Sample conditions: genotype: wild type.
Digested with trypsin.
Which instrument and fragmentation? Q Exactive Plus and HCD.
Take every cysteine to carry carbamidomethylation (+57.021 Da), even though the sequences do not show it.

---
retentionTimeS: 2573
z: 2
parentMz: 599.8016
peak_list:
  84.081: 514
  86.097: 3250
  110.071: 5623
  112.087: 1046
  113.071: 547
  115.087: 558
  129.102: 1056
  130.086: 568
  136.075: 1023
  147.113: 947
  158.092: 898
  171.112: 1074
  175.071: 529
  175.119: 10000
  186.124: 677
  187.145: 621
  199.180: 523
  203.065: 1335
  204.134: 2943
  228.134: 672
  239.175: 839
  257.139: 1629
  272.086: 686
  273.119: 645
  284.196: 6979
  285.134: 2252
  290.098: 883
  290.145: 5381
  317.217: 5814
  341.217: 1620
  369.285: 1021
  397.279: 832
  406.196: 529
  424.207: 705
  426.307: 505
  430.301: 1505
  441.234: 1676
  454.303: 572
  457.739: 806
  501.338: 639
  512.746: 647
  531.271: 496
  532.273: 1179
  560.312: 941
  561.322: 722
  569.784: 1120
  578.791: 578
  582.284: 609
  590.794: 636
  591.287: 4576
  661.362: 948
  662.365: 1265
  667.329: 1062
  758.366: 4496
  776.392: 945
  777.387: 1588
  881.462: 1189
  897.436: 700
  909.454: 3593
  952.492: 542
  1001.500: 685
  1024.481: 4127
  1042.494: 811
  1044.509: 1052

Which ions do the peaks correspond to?
86.097 = L/I immonium, 110.071 = H immonium, 112.087 = R-NH3 immonium, 158.092 = y1-NH3, 175.119 = y1, 257.139 = a2, 273.119 = y2-NH3, 285.134 = b2, 290.145 = y2, 424.207 = b3-NH3, 441.234 = b3, 457.739 = y7++, 512.746 = b8++, 531.271 = y8++, 532.273 = y4, 590.794 = parent-H2O++, 591.287 = parent-NH3++, 667.329 = b5, 758.366 = y6, 881.462 = a7, 897.436 = y7-NH3, 909.454 = b7, 1024.481 = b8, 1044.509 = y8-NH3

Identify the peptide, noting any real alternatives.
HFRPELEDR [99%]

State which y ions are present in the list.
y1, y2, y4, y6, y7 and y8.

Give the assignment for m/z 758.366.
m/z 758.366: y6, the last 6 residues (PELEDR), charge 1+.

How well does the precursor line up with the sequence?
Error in ppm: -0.4 (calculated m/z 599.8018).

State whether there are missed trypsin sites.
None were missed.